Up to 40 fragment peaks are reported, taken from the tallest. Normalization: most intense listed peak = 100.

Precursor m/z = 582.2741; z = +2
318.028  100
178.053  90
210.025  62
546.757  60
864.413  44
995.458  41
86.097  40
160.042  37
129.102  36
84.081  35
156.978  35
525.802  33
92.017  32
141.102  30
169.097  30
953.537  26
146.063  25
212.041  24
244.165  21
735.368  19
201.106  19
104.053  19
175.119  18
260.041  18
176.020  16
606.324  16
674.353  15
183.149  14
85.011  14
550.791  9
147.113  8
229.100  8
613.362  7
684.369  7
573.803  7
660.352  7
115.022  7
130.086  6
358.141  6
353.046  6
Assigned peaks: 147.113 is y1 +K, 244.165 is y2 +P, 606.324 is y6, 735.368 is y7 +E, 864.413 is y8 +E, 995.458 is y9 +M, 546.757 is y10(2+) +P, 169.097 is b2 +AP, 129.102 is y1-H2O, 130.086 is y1-NH3, 141.102 is a2, 84.081 is K-NH3 immonium, 104.053 is M immonium
Match: APMEEFGASPK, probability 0.99
Theoretical neutral mass: 1162.5329 Da
Precursor mass error: +0.7 ppm
Bond coverage: 7 of 10
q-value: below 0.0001
Taxon: Pseudomonas aeruginosa
Neutral mass: 1162.534 Da

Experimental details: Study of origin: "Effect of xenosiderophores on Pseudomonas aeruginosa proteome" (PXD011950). Origin (species): Pseudomonas aeruginosa PAO1. Sample details: strain: PAO1; material: cell lysate; medium: iron-starvation medium. Cleavage enzyme: trypsin. Run on Q Exactive.